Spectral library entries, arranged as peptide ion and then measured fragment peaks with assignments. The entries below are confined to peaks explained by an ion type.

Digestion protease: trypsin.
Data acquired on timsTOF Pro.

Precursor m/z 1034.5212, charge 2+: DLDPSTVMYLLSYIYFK
229.115 2 b2
344.145 8 b3
457.242 11 y3
500.236 11 a5
516.245 3 PSTVM internal
528.233 8 b5
570.325 10 y4
611.264 15 b6-H2O
629.275 6 b6
679.313 5 PSTVMY internal
700.346 2 a7
710.333 24 b7-H2O
728.342 30 b7
733.393 7 y5
762.399 2 y12-NH3++
820.422 30 y6
841.376 4 b8-H2O
859.386 16 b8
933.506 26 y7
1022.448 12 b9
1046.588 21 y8
1135.531 10 b10
1209.657 16 y9
1248.619 6 b11
1340.691 22 y10
1439.767 6 y11
1706.876 9 y14-H2O
1724.891 100 y14
1839.911 23 y15
2068.025 28 precursor
Reliability: almost certain

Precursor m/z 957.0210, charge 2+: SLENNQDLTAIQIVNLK
260.193 3 y2
330.164 3 b3
374.237 21 y3
444.207 8 b4
456.278 3 y4-NH3
473.306 27 y4
558.250 11 b5
586.391 22 y5
668.301 4 b6-H2O
669.281 10 b6-NH3
678.401 3 y12++
686.306 18 b6
697.417 4 y6-NH3
714.449 52 y6
801.333 12 b7
827.530 30 y7
898.568 35 y8
914.418 9 b8
948.008 15 precursor-H2O++
997.455 8 b9-H2O
999.617 42 y9
1015.472 6 b9
1068.486 5 b10-H2O
1086.494 2 b10
1112.698 18 y10
1181.565 6 b11-H2O
1199.586 8 b11
1227.729 20 y11
1327.635 3 b12
1355.785 6 y12
1440.738 3 b13
1469.830 2 y13
1539.789 5 b14
1566.843 6 y14-NH3
1583.870 14 y14
1694.898 5 y15-H2O
1712.909 17 y15
1913.028 100 precursor
Reliability: almost certain

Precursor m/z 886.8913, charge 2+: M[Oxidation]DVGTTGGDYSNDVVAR
263.068 15 b2
334.141 16 a3
345.222 26 y3
355.162 7 b4-CH4SO
362.134 58 b3
419.158 25 b4
502.194 28 b5-H2O
520.203 31 b5
539.244 15 y10-H2O++
603.244 42 b6-H2O
621.252 16 b6
627.289 9 y12++
660.265 9 b7-H2O
673.362 10 y6
678.271 28 b7
755.860 31 y15++
760.391 57 y7
804.362 6 y16-H2O++
877.887 19 precursor-H2O++
1038.480 12 y9
1095.500 15 y10
1096.510 19 y10 iso1
1152.529 100 y11
1253.571 42 y12
1354.617 16 y13
1411.644 66 y14
1492.702 24 y15-H2O
Reliability: almost certain

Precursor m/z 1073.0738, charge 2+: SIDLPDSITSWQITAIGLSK
316.147 7 b3
401.236 2 a4
404.249 7 y4
429.234 5 b4
517.334 1 y5
588.367 3 y6
641.311 1 b6
689.419 9 y7
728.340 2 b7
802.497 3 y8
823.413 4 b8-H2O
841.428 10 b8
858.961 27 y16++
930.557 4 y9
942.474 2 b9
1029.506 3 b10
1197.574 2 b11-H2O
1203.674 4 y11
1304.715 9 y12
1417.816 1 y13
1716.913 39 y16
1829.993 5 y17
1945.018 3 y18
2145.138 100 precursor
Reliability: almost certain

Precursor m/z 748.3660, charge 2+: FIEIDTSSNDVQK
233.163 11 a2
258.143 5 y2-NH3
261.161 10 b2
374.236 6 y3
390.199 41 b3
503.286 9 b4
603.304 5 y5
618.297 9 y11++
690.341 17 y6
759.359 4 y7-H2O
777.366 47 y7
878.424 31 y8
976.420 5 y9-NH3
993.446 100 y9
1106.524 33 y10
1218.569 4 y11-NH3
1235.572 70 y11
1348.653 6 y12
Reliability: almost certain